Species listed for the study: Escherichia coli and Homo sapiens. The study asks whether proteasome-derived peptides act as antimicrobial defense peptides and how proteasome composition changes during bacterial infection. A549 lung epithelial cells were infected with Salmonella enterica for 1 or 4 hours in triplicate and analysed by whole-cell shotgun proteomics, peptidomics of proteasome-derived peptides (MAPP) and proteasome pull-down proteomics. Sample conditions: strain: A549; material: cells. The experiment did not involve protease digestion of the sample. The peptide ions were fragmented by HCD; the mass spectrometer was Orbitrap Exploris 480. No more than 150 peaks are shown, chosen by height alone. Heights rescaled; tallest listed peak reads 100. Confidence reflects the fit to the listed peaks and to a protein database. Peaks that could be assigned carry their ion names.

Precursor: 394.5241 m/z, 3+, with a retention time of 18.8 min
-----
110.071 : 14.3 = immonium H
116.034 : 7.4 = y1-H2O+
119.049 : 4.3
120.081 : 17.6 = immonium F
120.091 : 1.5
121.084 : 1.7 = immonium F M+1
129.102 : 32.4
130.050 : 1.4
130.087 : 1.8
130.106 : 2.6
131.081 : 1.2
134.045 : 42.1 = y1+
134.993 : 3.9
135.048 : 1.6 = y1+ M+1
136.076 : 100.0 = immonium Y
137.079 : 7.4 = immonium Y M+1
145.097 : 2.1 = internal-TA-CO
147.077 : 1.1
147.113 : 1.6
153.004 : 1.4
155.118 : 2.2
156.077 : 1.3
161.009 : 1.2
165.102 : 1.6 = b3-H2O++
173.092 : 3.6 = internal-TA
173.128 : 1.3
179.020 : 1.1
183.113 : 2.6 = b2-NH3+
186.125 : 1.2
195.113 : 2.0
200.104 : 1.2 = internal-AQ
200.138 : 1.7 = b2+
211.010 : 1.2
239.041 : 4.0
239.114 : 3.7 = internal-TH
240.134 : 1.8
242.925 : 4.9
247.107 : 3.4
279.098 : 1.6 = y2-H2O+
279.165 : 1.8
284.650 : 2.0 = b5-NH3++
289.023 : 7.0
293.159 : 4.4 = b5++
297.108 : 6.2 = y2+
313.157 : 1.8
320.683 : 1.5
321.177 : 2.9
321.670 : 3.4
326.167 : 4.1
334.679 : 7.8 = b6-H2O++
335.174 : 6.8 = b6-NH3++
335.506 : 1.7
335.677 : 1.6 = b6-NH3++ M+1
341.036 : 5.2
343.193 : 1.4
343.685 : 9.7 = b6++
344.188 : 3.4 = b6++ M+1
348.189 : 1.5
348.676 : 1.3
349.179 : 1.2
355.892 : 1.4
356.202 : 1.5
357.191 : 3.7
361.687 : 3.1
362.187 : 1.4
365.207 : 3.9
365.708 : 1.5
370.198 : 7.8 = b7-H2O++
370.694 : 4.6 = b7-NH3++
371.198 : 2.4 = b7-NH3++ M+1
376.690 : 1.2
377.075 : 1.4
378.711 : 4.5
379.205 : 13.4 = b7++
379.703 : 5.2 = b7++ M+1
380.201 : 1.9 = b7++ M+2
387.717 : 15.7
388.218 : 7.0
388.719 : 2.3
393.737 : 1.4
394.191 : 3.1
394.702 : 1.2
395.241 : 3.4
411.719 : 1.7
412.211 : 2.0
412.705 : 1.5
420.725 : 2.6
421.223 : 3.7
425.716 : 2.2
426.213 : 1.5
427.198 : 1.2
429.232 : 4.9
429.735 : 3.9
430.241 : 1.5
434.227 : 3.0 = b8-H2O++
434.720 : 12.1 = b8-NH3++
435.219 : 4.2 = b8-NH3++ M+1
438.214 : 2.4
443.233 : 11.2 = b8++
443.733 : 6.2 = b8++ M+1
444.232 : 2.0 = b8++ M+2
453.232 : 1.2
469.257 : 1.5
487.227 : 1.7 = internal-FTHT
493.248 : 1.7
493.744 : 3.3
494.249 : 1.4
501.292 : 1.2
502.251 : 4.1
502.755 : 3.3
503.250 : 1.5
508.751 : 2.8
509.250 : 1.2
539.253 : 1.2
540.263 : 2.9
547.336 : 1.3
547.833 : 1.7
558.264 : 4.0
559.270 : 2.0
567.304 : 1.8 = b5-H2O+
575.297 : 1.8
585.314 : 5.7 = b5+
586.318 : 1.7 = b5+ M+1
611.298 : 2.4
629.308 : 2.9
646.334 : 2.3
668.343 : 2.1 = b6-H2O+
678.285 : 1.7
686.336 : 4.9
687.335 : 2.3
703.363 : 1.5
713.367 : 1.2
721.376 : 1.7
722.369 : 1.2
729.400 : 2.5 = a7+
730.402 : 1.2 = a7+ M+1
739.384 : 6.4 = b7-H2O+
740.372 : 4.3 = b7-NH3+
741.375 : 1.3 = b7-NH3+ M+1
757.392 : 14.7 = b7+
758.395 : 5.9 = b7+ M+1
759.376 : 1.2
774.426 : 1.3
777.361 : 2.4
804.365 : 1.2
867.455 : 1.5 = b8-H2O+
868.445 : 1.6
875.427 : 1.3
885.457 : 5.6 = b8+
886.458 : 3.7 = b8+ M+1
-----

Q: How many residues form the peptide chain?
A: Its length is 10 residues.

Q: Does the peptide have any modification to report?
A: No reportable modification.

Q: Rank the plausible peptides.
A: KAFTHTAQYD
Assignment confidence: 0.99

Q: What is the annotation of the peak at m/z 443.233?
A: The peak at m/z 443.233 is b8++: the first 8 residues (KAFTHTAQ), charge 2+.

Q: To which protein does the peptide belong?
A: Bifunctional purine biosynthesis protein ATIC (ATIC, P31939, Homo sapiens), residues 177 to 186.